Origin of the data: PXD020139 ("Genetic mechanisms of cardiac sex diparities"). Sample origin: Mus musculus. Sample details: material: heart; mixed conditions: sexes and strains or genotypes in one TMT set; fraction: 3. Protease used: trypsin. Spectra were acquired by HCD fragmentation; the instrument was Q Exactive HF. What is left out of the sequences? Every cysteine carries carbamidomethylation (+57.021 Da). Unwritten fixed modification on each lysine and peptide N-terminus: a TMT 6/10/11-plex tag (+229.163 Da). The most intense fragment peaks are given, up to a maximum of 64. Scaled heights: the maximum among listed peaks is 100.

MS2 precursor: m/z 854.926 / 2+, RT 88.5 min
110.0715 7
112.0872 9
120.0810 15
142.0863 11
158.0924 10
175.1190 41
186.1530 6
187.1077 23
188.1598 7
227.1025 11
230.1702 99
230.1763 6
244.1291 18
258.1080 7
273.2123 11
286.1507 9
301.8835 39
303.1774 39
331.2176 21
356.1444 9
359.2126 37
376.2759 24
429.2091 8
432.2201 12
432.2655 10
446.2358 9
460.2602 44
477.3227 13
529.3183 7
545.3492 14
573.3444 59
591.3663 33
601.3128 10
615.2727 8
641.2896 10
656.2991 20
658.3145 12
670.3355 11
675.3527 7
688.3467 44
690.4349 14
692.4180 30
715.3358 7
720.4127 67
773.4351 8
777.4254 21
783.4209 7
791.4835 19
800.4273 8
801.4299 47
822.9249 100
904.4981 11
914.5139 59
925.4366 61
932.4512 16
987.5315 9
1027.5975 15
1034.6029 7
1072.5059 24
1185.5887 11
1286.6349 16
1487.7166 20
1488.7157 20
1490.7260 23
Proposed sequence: ETLFPSM(ox)PEEQR
P(correct): 0.99
Bond coverage: 9 of 11
Observed mass: 1707.837 Da
Annotated peaks:
| m/z | ion |
|---|---|
| 175.1190 | y1 |
| 303.1774 | y2 |
| 432.2201 | y3 |
| 658.3145 | y5 |
| 359.2126 | b1 |
| 460.2602 | b2 |
| 573.3444 | b3 |
| 720.4127 | b4 |
| 904.4981 | b6 |
| 158.0924 | y1-17 |
| 286.1507 | y2-17 |
| 641.2896 | y5-17 |
| 925.4366 | y8-64 |
| 1072.5059 | y9-64 |
| 1185.5887 | y10-64 |
| 1286.6349 | y11-64 |
| 987.5315 | b7-64 |
| 331.2176 | a1 |
| 432.2655 | a2 |
| 545.3492 | a3 |
| 692.4180 | a4 |
| 822.9249 | precursor-64^2 |
| 356.1444 | int(PEE) |
| 112.0872 | immonium R-17 |
| 120.0810 | immonium F |
| 230.1702 | whole tag |